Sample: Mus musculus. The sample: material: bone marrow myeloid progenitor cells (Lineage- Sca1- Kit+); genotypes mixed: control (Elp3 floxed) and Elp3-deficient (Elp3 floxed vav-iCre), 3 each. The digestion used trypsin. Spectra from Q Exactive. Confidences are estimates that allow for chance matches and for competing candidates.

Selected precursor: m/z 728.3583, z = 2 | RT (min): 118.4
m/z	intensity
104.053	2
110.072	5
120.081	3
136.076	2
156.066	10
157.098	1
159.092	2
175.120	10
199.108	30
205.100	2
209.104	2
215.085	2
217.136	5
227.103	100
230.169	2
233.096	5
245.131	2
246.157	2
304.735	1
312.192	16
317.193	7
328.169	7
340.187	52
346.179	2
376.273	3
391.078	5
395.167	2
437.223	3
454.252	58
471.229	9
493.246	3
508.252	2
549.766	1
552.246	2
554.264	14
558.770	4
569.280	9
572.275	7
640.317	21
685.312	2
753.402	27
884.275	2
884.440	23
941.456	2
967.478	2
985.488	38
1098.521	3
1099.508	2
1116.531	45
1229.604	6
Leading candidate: [Acetyl]-P[Oxidation]AIMTMLADHAAR 99%
PTMs: acetylation on the N-terminus and oxidation on P1 | Formula: C61H102N18O19S2 | Precursor mass error: +0.7 ppm | Species: Mus musculus | Residues the ladder does not order: none
Interpreted peaks: {"b2": 227.103, "y4": 454.252, "b3": 340.187, "y10": 1116.531, "y9": 985.488, "a2": 199.108, "y7": 753.402, "y8": 884.440, "y6": 640.317, "a3": 312.192, "b5-H2O": 554.264, "y1": 175.120, "b1": 156.066, "y5": 569.280, "b4": 471.229, "int(IMT-H2O)": 328.169, "b5": 572.275, "y3": 317.193, "y11": 1229.604, "imm H": 110.072, "int(IM-CO)": 217.136, "int(MT)": 233.096, "y10++": 558.770, "y10-H2O": 1098.521, "y4-NH3": 437.223, "y9++": 493.246, "b6-H2O": 685.312, "int(HA)": 209.104, "int(MT-CO)": 205.100, "y2": 246.157, "y9-H2O": 967.478, "int(IM)": 245.131, "int(IMT)": 346.179, "imm M": 104.053, "int(ADHA)": 395.167, "y10-NH3": 1099.508, "int(MT-H2O)": 215.085, "y10-H2O++": 549.766}